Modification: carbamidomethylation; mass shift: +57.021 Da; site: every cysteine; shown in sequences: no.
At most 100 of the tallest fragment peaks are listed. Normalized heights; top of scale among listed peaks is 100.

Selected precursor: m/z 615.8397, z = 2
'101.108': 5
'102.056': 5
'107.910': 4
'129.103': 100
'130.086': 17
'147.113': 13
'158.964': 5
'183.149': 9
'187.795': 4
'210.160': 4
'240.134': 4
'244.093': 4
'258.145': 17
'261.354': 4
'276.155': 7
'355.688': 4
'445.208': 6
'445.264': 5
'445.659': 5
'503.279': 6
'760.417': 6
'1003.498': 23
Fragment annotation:
y1+ 147.11
y2+ 276.16
y4+ 503.28
y6+ 760.42
y8+ 1003.50
y1-H2O+ 129.10
y1-NH3+ 130.09
y2-H2O+ 258.15
b2-H2O+ 210.16
a1+ 101.11
imm(E) 102.06
Sequence: KVNEKENLEK
Est. probability: 0.99
PTMs: none; Molecular formula: C52H91N15O19; Calculated monoisotopic mass: 1229.6616 Da; Matched intensity: 79%; Cleavages seen: 5 of 9; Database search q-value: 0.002; Source protein: Tyrosine-protein kinase G-rich domain-containing protein (HMPREF9195_00263, A0AA87NMZ6); Precursor neutral mass: 1229.665 Da

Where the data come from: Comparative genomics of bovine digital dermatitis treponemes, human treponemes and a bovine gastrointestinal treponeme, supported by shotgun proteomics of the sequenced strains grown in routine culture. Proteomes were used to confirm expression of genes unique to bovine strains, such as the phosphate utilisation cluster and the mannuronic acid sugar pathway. Conditions of this sample: material: cell pellet. Proteolysis: trypsin. Spectra were acquired on Q Exactive.